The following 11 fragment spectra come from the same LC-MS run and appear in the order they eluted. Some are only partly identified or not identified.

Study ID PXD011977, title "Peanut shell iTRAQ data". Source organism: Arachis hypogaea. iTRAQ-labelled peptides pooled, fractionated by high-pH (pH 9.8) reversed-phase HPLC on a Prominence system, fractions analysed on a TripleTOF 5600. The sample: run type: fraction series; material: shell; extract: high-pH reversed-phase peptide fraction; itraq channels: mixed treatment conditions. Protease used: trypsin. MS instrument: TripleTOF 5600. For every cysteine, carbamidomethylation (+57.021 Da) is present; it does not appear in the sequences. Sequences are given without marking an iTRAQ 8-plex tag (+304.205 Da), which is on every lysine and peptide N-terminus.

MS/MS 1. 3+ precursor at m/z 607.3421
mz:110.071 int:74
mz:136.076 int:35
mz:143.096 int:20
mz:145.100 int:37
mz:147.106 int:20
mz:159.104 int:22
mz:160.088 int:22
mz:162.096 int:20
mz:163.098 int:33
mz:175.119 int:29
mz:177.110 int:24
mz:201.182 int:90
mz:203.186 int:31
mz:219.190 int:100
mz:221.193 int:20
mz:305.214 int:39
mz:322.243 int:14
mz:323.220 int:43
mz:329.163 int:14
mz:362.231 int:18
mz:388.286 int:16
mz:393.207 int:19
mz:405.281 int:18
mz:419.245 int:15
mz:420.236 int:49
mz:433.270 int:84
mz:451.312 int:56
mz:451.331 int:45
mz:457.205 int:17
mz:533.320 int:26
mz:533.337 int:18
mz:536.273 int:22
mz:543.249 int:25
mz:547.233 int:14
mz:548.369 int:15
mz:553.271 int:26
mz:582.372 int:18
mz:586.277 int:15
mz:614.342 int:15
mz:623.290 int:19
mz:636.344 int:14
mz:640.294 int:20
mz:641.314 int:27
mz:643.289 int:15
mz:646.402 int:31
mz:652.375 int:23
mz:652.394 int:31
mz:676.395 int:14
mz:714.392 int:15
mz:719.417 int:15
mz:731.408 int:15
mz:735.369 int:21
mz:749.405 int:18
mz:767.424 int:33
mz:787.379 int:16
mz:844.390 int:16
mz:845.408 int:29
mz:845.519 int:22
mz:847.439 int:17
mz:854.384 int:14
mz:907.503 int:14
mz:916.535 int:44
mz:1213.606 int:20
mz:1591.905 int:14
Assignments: 110.071 is immonium H, 420.236 is b1, 451.312 is y1, 533.320 is b2, 646.402 is b3, 652.394 is y4, 749.405 is y5-H2O, 767.424 is y5, 845.519 is b5, 916.535 is b6
Peptide call: DLIAQAHN(deam)GSGK 98%
Calculated monoisotopic mass: 1819.0049 Da; Precursor error: -0.3 ppm; Measured neutral mass: 1819.004 Da

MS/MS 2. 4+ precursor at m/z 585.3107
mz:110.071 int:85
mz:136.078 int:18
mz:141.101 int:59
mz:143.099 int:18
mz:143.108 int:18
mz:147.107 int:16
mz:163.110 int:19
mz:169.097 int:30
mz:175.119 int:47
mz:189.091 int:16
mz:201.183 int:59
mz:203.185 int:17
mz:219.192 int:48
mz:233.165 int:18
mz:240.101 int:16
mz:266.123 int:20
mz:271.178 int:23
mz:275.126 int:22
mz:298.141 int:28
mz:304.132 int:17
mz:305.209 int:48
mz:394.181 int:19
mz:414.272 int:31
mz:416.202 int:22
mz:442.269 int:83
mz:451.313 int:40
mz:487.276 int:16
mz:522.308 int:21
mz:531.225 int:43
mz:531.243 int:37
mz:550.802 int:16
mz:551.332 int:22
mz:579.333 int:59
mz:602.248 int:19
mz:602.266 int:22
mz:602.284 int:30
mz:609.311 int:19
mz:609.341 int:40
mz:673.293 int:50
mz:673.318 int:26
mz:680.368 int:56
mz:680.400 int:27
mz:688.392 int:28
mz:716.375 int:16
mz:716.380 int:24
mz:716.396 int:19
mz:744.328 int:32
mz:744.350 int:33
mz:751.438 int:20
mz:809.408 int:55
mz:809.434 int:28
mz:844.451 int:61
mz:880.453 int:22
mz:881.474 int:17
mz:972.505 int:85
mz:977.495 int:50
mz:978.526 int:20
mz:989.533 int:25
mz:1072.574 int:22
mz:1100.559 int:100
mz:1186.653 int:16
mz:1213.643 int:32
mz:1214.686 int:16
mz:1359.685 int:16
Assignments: 110.071 is immonium H, 141.101 is int PA-CO, 169.097 is int PA, 175.119 is y1, 266.123 is int HQ, 271.178 is y2-NH3, 275.126 is int HH, 298.141 is int PAE, 394.181 is int HQQ, 414.272 is a1, 442.269 is b1, 522.308 is y4, 531.243 is int HHQQ, 551.332 is a2, 579.333 is b2, 609.341 is y5, 680.368 is y6, 688.392 is a3, 716.396 is b3, 809.408 is y7, 844.451 is b4, 880.453 is y8, 972.505 is b5, 977.495 is y9, 1072.574 is a6, 1100.559 is b6, 1213.643 is b7
Peptide call: HHHQQQLFPAEASSFLR selected as M+1 98%
Calculated monoisotopic mass: 2336.2081 Da; Measured neutral mass: 2337.214 Da (M+1 peak)

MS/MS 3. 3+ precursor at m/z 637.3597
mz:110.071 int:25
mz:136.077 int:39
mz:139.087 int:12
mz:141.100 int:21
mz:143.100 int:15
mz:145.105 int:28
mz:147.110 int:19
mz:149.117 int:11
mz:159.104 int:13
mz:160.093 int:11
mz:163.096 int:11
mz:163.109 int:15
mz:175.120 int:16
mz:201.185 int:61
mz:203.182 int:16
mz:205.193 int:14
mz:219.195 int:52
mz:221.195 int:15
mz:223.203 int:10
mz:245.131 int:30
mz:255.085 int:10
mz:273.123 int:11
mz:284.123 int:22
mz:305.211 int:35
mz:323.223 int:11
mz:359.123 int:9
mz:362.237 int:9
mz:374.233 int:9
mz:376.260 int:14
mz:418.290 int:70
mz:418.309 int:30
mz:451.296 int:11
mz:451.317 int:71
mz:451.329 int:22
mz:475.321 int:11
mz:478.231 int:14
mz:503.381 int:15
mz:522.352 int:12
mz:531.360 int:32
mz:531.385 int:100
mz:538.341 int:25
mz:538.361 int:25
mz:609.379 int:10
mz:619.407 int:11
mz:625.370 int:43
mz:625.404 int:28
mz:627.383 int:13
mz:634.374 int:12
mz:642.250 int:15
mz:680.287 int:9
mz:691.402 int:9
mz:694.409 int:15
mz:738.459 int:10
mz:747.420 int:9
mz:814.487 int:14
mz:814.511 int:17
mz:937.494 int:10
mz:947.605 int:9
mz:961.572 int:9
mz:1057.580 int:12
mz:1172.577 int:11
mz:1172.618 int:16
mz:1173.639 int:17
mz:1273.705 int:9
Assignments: 284.123 is int PAD, 305.211 is intact tag, 418.290 is b1, 451.317 is y1, 503.381 is a2, 531.385 is b2, 538.341 is y2, 625.370 is y3, 738.459 is y4, 814.487 is b5, 1057.580 is b8, 1172.618 is b9
Peptide call: LLPADAGN(deam)DLSSK 95%
Calculated monoisotopic mass: 1909.0618 Da; Precursor error: -2.4 ppm; Measured neutral mass: 1909.057 Da

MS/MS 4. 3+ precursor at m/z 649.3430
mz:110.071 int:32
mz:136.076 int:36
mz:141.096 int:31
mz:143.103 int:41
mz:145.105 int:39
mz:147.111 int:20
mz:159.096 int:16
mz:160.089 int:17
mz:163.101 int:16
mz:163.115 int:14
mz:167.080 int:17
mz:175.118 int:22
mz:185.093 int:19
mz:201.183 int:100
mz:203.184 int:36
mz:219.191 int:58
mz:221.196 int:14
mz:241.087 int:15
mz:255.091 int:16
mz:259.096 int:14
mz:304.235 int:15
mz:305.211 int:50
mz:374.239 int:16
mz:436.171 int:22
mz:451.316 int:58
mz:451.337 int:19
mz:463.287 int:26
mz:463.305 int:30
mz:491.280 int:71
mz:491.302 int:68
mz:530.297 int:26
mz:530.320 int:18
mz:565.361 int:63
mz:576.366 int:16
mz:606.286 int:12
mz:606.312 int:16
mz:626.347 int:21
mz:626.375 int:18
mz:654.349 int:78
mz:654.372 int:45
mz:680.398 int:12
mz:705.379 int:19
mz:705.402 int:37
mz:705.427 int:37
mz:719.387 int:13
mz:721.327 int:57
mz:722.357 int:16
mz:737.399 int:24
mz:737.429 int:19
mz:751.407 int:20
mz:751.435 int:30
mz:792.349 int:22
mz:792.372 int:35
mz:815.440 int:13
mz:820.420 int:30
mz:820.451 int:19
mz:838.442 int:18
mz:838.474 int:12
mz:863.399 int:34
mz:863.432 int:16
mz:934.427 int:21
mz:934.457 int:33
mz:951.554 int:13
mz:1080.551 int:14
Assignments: 136.076 is immonium Y, 305.211 is intact tag, 451.316 is y1, 463.305 is a1, 565.361 is y2, 654.349 is b2, 680.398 is y3, 737.399 is y4, 751.407 is b3, 820.420 is b4-H2O, 838.442 is b4, 1080.551 is b6
Peptide call: WYPSIEEGN(deam)NK 95%
Calculated monoisotopic mass: 1945.0043 Da; Precursor error: +1.5 ppm; Measured neutral mass: 1945.007 Da

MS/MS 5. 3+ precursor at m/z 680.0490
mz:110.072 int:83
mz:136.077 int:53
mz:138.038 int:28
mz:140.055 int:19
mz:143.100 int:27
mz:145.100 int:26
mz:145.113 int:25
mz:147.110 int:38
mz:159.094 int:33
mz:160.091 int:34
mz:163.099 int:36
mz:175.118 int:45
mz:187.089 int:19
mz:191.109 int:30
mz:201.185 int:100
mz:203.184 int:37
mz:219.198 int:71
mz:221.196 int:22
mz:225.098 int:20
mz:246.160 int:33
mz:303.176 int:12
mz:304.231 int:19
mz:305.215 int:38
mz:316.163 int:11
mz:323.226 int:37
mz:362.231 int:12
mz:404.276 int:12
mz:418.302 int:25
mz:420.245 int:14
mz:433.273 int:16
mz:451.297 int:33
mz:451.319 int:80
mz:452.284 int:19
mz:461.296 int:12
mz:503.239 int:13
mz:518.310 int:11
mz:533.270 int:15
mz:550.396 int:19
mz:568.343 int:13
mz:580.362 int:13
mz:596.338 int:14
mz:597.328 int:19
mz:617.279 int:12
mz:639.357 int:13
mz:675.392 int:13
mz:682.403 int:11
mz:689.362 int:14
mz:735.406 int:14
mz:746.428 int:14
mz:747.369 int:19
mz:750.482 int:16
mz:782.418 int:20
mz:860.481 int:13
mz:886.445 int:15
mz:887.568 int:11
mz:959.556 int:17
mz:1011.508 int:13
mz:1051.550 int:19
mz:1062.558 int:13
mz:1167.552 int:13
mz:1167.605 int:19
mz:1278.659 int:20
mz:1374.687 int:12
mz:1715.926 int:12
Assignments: 110.072 is immonium H, 159.094 is immonium W, 305.215 is intact tag, 451.319 is y1, 452.284 is b1, 550.396 is y2, 568.343 is a3, 596.338 is b3, 782.418 is b4, 887.568 is y5, 1374.687 is b10
Peptide call: FGSWPDGVHSLVK selected as M+1 75%
Measured neutral mass: 2037.125 Da (M+1 peak)

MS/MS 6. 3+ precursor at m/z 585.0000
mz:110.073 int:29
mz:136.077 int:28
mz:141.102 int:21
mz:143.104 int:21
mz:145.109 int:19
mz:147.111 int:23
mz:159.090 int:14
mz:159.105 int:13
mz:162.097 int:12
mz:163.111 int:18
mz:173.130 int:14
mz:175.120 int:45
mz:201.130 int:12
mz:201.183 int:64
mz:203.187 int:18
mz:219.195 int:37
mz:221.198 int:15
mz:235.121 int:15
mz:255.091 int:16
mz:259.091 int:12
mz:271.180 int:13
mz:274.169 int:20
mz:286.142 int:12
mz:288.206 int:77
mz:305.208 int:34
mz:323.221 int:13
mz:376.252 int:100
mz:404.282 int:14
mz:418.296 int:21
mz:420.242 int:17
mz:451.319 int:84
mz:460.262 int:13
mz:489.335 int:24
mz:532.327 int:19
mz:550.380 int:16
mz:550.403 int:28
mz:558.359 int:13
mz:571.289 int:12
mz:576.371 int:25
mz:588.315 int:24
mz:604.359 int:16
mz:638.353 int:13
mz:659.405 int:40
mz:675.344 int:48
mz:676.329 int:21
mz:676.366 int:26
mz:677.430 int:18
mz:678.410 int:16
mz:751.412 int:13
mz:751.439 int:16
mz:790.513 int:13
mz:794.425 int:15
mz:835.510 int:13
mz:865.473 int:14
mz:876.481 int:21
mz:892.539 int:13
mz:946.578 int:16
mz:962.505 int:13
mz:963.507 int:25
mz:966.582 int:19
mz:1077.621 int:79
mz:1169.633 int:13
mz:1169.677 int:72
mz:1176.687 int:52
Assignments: 175.120 is y1, 271.180 is y2-NH3, 286.142 is y5-NH3++, 288.206 is y2, 376.252 is b1, 460.262 is y4, 489.335 is b2, 558.359 is b3-H2O, 571.289 is y5-NH3, 576.371 is b3, 588.315 is y5, 659.405 is b4-H2O, 675.344 is y6, 677.430 is b4, 790.513 is b5, 946.578 is b7-H2O, 962.505 is y9, 963.507 is y9 isotope
Peptide call: ALSTLSSISQGDLR selected as M+1 99%
Calculated monoisotopic mass: 1750.9732 Da; Measured neutral mass: 1751.978 Da (M+1 peak)

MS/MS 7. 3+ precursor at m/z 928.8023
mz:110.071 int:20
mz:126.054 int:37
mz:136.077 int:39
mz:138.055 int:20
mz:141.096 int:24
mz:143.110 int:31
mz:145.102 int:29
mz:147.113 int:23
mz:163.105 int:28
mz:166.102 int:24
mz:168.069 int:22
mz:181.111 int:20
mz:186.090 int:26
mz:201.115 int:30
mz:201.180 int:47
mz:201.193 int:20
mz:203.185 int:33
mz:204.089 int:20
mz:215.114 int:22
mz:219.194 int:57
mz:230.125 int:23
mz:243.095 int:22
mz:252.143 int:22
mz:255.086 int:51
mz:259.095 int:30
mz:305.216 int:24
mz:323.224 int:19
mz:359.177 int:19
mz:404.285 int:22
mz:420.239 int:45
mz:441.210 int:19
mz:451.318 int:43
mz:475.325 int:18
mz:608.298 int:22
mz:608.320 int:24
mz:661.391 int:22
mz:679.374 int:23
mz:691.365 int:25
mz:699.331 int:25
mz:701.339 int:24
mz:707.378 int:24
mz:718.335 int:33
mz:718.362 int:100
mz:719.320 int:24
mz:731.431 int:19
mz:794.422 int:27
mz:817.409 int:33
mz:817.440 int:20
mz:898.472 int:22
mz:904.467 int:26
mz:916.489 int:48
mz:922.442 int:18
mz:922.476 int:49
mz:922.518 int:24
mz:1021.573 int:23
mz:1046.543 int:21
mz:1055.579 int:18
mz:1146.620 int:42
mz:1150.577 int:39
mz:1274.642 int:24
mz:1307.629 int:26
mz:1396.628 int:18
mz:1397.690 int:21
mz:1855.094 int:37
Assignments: 420.239 is b1, 608.320 is b3, 707.378 is b4, 718.335 is y7, 794.422 is b5, 817.409 is y8, 898.472 is y9-H2O, 904.467 is b6-H2O, 916.489 is y9, 922.442 is parent-H2O+++, 922.476 is b6, 1150.577 is b8, 1274.642 is y12
Peptide call: DTSVSQVEMDIQTEVVPQSSGSR selected as M+1 90%
Calculated monoisotopic mass: 2782.3598 Da; Measured neutral mass: 2783.385 Da (M+1 peak)

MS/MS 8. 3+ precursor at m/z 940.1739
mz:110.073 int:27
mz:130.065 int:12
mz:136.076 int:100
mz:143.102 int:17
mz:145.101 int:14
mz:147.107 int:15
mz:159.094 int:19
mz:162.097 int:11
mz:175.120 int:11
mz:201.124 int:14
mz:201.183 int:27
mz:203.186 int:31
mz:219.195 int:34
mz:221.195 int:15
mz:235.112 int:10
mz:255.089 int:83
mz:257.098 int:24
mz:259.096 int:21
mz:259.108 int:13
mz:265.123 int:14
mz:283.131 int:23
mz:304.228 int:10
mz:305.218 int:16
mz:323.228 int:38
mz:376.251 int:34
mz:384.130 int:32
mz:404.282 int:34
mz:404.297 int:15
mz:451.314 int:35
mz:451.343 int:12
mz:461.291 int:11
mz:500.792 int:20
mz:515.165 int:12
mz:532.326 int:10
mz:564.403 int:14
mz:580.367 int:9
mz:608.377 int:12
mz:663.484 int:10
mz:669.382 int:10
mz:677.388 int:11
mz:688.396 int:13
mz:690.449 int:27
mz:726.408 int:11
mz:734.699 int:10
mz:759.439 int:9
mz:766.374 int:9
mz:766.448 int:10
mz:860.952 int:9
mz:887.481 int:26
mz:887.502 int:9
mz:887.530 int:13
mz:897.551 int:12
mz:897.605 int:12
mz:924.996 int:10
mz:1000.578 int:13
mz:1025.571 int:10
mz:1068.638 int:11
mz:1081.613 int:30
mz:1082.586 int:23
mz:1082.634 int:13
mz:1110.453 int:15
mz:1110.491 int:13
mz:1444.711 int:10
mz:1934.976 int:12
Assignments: 136.076 is immonium Y, 376.251 is b1, 451.314 is y1, 688.396 is b4, 759.439 is b5, 887.481 is b6, 1000.578 is b7, 1082.586 is y7
Peptide call: APSQAQIMLESYIPAYN(deam)ANK 30%; else APSQAQIMLESYIPAYNANK selected as M+1 25%; else APSQAQIMLESYIPAYNAN(deam)K 20%
Measured neutral mass: 2817.500 Da

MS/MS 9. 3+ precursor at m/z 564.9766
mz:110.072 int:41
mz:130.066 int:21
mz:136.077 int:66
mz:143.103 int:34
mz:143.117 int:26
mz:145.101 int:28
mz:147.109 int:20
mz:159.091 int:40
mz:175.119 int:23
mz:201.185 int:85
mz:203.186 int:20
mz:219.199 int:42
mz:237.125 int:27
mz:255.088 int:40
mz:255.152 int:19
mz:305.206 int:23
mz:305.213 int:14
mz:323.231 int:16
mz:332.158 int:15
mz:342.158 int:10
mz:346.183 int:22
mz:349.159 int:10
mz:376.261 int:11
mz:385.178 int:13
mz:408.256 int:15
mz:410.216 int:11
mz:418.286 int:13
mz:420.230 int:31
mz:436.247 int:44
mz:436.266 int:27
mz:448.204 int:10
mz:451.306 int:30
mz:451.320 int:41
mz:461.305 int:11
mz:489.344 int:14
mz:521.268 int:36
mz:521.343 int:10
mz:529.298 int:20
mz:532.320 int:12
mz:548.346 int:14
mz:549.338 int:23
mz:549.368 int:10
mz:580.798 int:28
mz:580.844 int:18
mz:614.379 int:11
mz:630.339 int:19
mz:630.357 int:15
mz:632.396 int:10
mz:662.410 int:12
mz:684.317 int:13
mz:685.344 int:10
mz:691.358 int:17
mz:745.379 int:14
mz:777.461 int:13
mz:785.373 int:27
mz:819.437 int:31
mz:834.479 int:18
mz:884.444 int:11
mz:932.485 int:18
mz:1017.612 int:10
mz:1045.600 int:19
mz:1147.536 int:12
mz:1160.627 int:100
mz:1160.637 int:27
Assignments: 159.091 is immonium W, 175.119 is y1, 305.213 is intact tag, 408.256 is a1, 436.247 is b1, 521.343 is a2, 529.298 is y4, 549.338 is b2, 630.339 is y5, 662.410 is b3, 777.461 is b4, 834.479 is b5
Peptide call: MLIDGIDTWAPR selected as M+1 80%
Measured neutral mass: 1691.908 Da (M+1 peak)

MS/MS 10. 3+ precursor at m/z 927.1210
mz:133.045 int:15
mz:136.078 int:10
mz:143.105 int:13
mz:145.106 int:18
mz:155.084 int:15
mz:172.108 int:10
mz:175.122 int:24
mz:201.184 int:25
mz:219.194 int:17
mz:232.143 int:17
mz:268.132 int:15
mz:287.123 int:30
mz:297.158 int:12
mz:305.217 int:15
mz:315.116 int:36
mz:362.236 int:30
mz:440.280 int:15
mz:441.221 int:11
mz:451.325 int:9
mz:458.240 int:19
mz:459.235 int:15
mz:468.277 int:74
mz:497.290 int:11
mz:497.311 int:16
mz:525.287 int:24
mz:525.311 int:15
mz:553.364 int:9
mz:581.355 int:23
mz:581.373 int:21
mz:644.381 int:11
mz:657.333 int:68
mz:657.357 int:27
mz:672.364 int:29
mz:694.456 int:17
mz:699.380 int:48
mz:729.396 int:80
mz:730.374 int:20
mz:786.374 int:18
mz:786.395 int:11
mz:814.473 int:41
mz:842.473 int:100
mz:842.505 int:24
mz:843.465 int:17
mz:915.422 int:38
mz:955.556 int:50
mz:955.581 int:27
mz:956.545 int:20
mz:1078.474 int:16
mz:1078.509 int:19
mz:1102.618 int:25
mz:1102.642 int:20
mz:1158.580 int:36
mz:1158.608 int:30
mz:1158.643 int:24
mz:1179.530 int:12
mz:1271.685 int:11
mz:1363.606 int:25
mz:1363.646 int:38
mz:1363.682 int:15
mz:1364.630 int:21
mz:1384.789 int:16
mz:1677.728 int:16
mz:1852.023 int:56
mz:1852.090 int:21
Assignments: 133.045 is immonium C(cam), 136.078 is immonium Y, 175.122 is y1, 232.143 is y2, 297.158 is int PAQ, 315.116 is int PGC, 362.236 is b1, 497.311 is a2, 525.287 is b2, 644.381 is a3, 657.333 is y6, 672.364 is b3, 729.396 is b4, 786.374 is y7, 814.473 is a5, 842.473 is b5, 915.422 is y8, 955.556 is b6, 1078.474 is y9, 1102.618 is b7, 1179.530 is y10, 1363.606 is y12, 1677.728 is y15
Peptide call: GYFGLIFPGCPSTYEEPAQQ(deam)GR 75%; else GYFGLIFPGCPSTYEEPAQ(deam)QGR 25%
Measured neutral mass: 2778.341 Da

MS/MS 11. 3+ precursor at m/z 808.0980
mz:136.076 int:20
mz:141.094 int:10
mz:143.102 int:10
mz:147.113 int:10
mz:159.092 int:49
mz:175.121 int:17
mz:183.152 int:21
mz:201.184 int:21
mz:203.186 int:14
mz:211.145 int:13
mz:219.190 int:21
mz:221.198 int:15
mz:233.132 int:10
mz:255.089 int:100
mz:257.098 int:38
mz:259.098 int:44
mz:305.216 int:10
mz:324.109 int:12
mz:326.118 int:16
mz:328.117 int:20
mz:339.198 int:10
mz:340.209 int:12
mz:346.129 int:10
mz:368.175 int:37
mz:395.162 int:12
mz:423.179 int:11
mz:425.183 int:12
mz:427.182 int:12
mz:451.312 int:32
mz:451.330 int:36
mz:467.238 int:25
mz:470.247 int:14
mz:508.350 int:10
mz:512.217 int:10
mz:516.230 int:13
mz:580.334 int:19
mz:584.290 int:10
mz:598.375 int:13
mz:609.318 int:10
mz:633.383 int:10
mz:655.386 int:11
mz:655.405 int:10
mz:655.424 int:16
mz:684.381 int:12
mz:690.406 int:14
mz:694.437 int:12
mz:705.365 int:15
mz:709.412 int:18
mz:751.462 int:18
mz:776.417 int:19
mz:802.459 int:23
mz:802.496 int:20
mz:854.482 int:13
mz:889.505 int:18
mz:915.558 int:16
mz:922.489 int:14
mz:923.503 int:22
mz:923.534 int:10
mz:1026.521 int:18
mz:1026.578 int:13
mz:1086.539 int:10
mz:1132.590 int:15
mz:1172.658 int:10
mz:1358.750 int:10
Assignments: 159.092 is immonium W, 175.121 is y1, 633.383 is b3, 690.406 is b4, 1132.590 is y9
Peptide call: QSLGAASLQEGWLEIMLDR selected as M+1 25%; else TTTTETPQRRMGCINVPR 5%
Measured neutral mass: 2421.272 Da (M+1 peak)